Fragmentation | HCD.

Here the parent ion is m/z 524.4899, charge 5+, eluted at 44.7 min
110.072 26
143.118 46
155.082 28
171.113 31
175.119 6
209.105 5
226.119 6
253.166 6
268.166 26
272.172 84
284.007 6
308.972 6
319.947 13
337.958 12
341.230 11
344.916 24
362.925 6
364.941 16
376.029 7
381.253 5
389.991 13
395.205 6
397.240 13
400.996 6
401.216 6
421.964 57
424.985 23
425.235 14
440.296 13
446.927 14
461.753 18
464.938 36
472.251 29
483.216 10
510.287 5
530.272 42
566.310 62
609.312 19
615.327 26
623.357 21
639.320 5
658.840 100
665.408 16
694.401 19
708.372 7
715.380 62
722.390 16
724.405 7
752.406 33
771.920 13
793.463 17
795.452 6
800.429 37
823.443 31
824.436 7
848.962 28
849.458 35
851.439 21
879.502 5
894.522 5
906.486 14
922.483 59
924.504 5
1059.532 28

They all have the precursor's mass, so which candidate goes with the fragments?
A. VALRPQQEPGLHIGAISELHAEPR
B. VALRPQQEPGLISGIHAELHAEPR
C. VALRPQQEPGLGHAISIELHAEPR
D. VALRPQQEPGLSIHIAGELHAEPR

Chosen: B (VALRPQQEPGLISGIHAELHAEPR).

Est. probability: 99%
Identified fragments:
| m/z | ion |
|---|---|
| 110.072 | immonium H |
| 143.118 | a2 |
| 155.082 | int PG |
| 171.113 | b2 |
| 175.119 | y1 |
| 209.105 | int HA |
| 226.119 | int PQ |
| 268.166 | int PGL |
| 272.172 | y2 |
| 341.230 | int ALR |
| 395.205 | int SGIH |
| 397.240 | b7²⁺ |
| 401.216 | y3 |
| 440.296 | b4 |
| 461.753 | b8²⁺ |
| 472.251 | y4 |
| 483.216 | int PQQE |
| 510.287 | b9²⁺ |
| 530.272 | y9²⁺ |
| 566.310 | b16³⁺ |
| 609.312 | y5 |
| 615.327 | y11²⁺ |
| 658.840 | y12²⁺ |
| 665.408 | b6 |
| 715.380 | y13²⁺ |
| 722.390 | y6 |
| 771.920 | y14²⁺ |
| 793.463 | b7 |
| 800.429 | y15²⁺ |
| 848.962 | b16²⁺ |
| 849.458 | b16²⁺ 13C |
| 851.439 | y7 |
| 922.483 | y8 |
| 1059.532 | y9 |